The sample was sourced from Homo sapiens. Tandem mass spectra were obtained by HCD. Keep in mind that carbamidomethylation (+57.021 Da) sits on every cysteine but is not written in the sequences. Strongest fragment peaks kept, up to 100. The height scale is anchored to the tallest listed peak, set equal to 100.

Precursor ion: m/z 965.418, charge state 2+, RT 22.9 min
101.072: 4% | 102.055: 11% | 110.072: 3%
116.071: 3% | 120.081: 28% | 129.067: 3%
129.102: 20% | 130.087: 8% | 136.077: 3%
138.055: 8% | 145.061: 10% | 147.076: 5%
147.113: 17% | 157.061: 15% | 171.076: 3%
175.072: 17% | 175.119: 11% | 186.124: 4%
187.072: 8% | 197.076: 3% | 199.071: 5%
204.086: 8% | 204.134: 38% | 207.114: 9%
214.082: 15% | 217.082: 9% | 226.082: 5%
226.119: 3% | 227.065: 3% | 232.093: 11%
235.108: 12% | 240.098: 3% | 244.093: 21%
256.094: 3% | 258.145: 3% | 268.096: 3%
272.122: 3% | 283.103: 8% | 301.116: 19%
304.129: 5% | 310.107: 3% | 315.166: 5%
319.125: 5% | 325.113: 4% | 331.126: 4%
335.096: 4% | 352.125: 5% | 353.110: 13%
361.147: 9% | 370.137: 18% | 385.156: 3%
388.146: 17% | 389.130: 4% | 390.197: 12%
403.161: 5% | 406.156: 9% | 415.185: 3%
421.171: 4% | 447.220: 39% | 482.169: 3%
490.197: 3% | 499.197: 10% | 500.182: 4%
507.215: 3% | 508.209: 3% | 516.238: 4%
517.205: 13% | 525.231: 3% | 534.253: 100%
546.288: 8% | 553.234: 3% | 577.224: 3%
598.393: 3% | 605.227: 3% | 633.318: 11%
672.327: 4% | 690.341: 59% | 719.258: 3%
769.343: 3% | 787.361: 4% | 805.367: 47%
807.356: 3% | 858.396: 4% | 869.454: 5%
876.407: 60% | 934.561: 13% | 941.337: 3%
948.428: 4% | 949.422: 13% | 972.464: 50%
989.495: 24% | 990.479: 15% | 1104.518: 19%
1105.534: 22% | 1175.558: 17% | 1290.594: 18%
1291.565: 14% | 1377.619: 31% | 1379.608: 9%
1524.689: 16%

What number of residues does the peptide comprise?
Residues: 21.

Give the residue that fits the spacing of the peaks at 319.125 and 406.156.
For a gap of 87.031, the match is serine (S), with residue mass 87.032.

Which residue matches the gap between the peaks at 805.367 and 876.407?
The interval measures 71.040 and matches alanine (A), residue mass 71.037.

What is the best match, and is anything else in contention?
#1 SSSGSFSDADLADGVSGGEGK [99%]

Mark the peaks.
y1 at 147.113; y2 at 204.134; y4 at 390.197; y5 at 447.220; y6 at 534.253; y7 at 633.318; y8 at 690.341; y9 at 805.367; y10 at 876.407; y11 at 989.495; y12 at 1104.518; y13 at 1175.558; y14 at 1290.594; y15 at 1377.619; y16 at 1524.689; b2 at 175.072; b4 at 319.125; b5 at 406.156; b6 at 553.234; b10 at 941.337; y1-H2O at 129.102; y1-NH3 at 130.087; y2-H2O at 186.124; y3-H2O at 315.166; y6-H2O at 516.238; y8-H2O at 672.327; y9-H2O at 787.361; y10-H2O at 858.396; y11-NH3 at 972.464; b2-H2O at 157.061; b3-H2O at 244.093; b4-H2O at 301.116; b5-H2O at 388.146; a2 at 147.076; a6 at 525.231; int SG at 145.061; int DA at 187.072; int SF-CO at 207.114; int SSG-H2O at 214.082; int SSG at 232.093; int SF at 235.108; int SGGE at 331.126; int SDAD at 389.130; int DADL at 415.185; int FSDA at 421.171; imm(E) at 102.055; imm(F) at 120.081